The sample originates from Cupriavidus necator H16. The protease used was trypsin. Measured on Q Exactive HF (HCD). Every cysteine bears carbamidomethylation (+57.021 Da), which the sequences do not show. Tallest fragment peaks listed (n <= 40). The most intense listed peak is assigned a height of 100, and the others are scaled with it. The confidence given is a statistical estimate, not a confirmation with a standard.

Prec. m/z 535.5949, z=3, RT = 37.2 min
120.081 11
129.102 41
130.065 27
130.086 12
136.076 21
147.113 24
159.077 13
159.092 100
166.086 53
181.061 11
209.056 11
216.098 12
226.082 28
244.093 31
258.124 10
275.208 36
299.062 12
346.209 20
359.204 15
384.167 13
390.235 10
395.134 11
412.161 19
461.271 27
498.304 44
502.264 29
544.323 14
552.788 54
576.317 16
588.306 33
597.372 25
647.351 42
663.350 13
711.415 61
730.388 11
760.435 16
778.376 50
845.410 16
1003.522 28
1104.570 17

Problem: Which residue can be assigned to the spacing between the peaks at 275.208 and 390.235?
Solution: Gap: 115.027 | Match: aspartate (D) | Residue mass: 115.027

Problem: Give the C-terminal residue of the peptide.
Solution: The residue is lysine (K).

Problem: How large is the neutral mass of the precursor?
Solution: First m/z − 1.00728, then × 3: 1603.763 Da.

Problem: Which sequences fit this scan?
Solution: ENWATGGELWADKK
Chance of being right: 0.99
Next best: nothing close

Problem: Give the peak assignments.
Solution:
ion	m/z
y1-H2O	129.102
y1-NH3	130.086
y1	147.113
int(TG)	159.077
imm(W)	159.092
a2	216.098
b2-H2O	226.082
b2	244.093
int(WA)	258.124
y2	275.208
y3	390.235
b3-H2O	412.161
y4	461.271
y9++	502.264
y10++	552.788
y11++	588.306
y5	647.351
y6	760.435
y9	1003.522
y10	1104.570